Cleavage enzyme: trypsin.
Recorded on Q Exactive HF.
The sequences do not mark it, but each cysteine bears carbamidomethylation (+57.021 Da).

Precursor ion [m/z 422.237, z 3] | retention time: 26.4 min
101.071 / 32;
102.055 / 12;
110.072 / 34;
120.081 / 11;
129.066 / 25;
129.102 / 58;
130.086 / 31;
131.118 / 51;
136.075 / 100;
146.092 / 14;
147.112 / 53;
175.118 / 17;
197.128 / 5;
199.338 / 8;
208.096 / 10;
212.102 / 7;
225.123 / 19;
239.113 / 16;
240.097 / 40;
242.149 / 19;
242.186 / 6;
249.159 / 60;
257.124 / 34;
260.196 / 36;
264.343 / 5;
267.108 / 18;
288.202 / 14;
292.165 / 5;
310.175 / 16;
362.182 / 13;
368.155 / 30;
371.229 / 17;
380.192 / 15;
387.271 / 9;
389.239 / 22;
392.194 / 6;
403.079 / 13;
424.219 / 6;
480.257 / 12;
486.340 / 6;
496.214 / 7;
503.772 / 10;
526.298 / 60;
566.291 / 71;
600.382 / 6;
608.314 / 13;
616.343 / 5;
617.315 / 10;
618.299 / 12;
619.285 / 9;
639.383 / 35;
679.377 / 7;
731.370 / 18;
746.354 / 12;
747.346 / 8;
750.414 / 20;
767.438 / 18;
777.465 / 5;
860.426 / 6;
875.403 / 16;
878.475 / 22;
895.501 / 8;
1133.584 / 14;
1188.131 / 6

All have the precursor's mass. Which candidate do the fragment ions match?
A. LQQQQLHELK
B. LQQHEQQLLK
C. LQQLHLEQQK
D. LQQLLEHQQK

A - LQQQQLHELK. The counts of b and y ions that match are 8 for A, 4 for B, 3 for C and 3 for D.

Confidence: 0.98
Peak assignments:
526.298,y4
129.102,y1-H2O
147.112,y1
260.196,y2
639.383,y5
110.072,H immonium
101.071,Q immonium
130.086,y1-NH3
389.239,y3
878.475,y7-NH3
750.414,y6-NH3
225.123,b2-NH3
242.149,b2
767.438,y6
371.229,y3-H2O
380.192,int. LHE
362.182,int. LHE-H2O
608.314,b5-H2O
480.257,b4-H2O
102.055,E immonium
503.772,y8-NH3 2+
895.501,y7
242.186,y2-H2O